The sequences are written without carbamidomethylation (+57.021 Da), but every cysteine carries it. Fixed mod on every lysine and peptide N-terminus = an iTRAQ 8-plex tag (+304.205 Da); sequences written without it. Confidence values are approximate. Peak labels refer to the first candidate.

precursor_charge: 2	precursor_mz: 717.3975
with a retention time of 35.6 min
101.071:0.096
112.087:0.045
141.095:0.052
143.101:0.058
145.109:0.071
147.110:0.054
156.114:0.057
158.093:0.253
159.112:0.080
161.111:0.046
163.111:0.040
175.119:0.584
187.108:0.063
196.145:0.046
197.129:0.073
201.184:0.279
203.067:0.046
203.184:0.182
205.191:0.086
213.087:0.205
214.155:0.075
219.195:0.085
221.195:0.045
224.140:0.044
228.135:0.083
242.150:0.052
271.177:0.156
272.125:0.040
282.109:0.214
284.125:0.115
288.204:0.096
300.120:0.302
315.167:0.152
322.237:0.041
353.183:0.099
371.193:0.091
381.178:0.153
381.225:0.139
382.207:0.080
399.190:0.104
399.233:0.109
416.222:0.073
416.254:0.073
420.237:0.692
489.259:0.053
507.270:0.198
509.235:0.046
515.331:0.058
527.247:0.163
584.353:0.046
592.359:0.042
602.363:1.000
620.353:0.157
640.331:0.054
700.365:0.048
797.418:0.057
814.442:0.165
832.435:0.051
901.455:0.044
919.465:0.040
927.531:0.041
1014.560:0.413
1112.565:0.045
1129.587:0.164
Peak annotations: 175.119 -> y1 +R; 288.204 -> y2 +I; 515.331 -> y4 +VQ; 602.363 -> y5 +S; 814.442 -> y7 +PD; 927.531 -> y8 +L; 1014.560 -> y9 +S; 420.237 -> b1 +N[+0.9840]; 507.270 -> b2 +S; 620.353 -> b3 +L; 832.435 -> b5 +PD; 919.465 -> b6 +S; 158.093 -> y1-NH3; 271.177 -> y2-NH3; 399.233 -> y3-NH3; 584.353 -> y5-H2O; 797.418 -> y7-NH3; 489.259 -> b2-H2O; 901.455 -> b6-H2O; 592.359 -> a3; 159.112 -> int. SV-CO; 187.108 -> int. SV; 203.067 -> int. DS; 213.087 -> int. PD; 214.155 -> int. QI-CO; 228.135 -> int. VQ; 242.150 -> int. QI; 282.109 -> int. PDS-H2O; 300.120 -> int. PDS; 315.167 -> int. SVQ; 399.190 -> int. PDSV; 527.247 -> int. PDSVQ; 640.331 -> int. PDSVQI; 101.071 -> immonium Q; 112.087 -> immonium R-NH3
Top candidate: N[+0.9840]SLPDSVQIR (confident)
Mods: deamidation on N1
Molecular formula: C54[13C]7H104N17[15N]O21
Mass error: -1.7 ppm
Matched intensity: 71%
Bonds covered: 7 of 9
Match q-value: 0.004
Protein: Eukaryotic translation initiation factor 6 (Eif6, Q3KRD8)
Measured neutral mass: 1432.780 Da
Order not shown by the fragments: P4-D5, V7-Q8

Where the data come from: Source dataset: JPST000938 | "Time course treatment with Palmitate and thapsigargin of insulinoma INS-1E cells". The origin of the sample is Rattus rattus. Experimental condition: material: INS-1E insulinoma cells; strain: INS-1E. Protease for the digest: trypsin. Instrument and fragmentation method: LTQ Orbitrap Velos, HCD.